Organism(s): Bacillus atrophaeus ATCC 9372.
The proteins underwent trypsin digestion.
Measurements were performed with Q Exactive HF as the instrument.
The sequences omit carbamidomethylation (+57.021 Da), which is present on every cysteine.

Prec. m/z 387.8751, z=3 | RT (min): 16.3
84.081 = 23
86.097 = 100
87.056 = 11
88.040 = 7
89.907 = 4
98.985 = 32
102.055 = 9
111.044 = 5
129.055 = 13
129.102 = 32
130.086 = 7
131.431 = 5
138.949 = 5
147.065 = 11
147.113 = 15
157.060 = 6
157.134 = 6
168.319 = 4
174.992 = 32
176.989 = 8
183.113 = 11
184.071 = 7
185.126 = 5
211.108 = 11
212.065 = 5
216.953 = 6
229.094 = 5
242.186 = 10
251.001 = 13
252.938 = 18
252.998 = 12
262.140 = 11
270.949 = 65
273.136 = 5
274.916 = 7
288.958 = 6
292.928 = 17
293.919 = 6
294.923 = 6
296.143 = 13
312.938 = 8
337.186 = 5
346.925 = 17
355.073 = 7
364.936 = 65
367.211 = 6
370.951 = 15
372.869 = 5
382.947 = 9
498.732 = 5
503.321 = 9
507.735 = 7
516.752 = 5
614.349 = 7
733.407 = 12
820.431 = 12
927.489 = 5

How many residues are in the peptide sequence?
Its length is 10 residues.

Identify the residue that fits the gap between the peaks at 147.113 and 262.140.
Measured gap 115.027 versus residue mass 115.027: a match to aspartate (D).

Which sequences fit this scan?
LNNSTELKDK (prob. 99%)

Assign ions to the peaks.
- Imm-K-NH3, 84.081
- Imm-L/I, 86.097
- Imm-N, 87.056
- Imm-D, 88.040
- Imm-E, 102.055
- y(1)-H2O, 129.102
- y(1)-NH3, 130.086
- y(1), 147.113
- b(2)-NH3, 211.108
- y(2), 262.140
- y(6)^2+, 367.211
- y(4), 503.321
- y(5)-H2O, 614.349
- y(6), 733.407
- y(7), 820.431

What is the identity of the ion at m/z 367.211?
The peak at m/z 367.211 belongs to y(6)^2+, i.e. the last 6 residues (TELKDK), charge 2+.

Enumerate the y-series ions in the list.
y1, y2, y4, y6 and y7.